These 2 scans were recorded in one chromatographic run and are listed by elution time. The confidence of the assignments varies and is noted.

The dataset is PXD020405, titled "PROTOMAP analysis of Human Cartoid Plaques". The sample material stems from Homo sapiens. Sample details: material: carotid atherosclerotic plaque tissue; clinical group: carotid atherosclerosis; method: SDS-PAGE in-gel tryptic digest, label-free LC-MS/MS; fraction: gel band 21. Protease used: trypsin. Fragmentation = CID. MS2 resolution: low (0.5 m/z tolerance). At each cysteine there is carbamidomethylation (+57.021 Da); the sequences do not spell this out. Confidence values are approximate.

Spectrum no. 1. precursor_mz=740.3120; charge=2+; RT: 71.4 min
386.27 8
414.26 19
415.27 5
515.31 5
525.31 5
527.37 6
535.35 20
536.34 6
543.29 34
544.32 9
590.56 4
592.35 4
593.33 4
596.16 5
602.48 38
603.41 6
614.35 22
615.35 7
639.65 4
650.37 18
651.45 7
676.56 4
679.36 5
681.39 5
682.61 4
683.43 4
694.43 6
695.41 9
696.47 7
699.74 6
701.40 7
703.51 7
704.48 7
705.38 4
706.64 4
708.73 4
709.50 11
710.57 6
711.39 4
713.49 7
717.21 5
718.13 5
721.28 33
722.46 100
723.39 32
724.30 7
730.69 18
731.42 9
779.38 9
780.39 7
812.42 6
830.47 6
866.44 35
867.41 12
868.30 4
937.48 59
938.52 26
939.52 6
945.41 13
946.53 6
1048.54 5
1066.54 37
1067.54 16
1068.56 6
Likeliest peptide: (+27.99)-TFHEASEDCISR (0.80); T(+27.99)FHEASEDCISR (0.05)
The site of the modification is ambiguous.
From protein: Tetranectin (CLEC3B, P05452)
Annotated peaks under the best match: 386.27 [a3], 414.26 [b3], 415.27 [b3+i], 515.31 [a4], 525.31 [b4-18], 535.35 [y4], 536.34 [y4+i], 543.29 [b4], 544.32 [b4+i], 602.48 [y10^2], 614.35 [b5], 615.35 [b5+i], 650.37 [y5], 651.45 [y5+i], 683.43 [b6-18], 701.40 [b6], 731.42 [precursor-18^2], 779.38 [y6], 812.42 [b7-18], 830.47 [b7], 866.44 [y7], 867.41 [y7+i], 937.48 [y8], 938.52 [y8+i], 945.41 [b8], 946.53 [b8+i], 1048.54 [y9-18], 1066.54 [y9], 1067.54 [y9+i]

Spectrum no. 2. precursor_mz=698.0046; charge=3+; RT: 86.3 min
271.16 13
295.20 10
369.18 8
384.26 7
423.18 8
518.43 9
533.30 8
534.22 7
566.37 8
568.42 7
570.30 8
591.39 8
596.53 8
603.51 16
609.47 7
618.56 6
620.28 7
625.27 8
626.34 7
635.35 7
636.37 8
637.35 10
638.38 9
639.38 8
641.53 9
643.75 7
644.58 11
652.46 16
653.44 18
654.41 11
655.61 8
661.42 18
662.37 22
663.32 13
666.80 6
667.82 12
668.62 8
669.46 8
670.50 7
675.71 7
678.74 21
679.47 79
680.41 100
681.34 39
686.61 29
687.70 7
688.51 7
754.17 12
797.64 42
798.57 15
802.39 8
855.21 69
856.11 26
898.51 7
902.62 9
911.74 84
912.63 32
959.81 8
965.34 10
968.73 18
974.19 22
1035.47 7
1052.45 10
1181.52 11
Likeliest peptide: K(+27.99)NLDSTTVAVHGEEIYCK (0.80); (+27.99)-KNLDSTTVAVHGEEIYCK (0.05)
The site of the modification is ambiguous.
From protein: Cysteine and glycine-rich protein 1 (CSRP1, P21291)
Annotated peaks under the best match: 271.16 [b2], 384.26 [b3], 518.43 [y8^2], 603.51 [y10^2], 669.46 [b6-18], 754.17 [y13^2], 797.64 [y14^2], 855.21 [y15^2], 898.51 [y7], 902.62 [y16-18^2], 911.74 [y16^2], 968.73 [y17^2], 1035.47 [y8]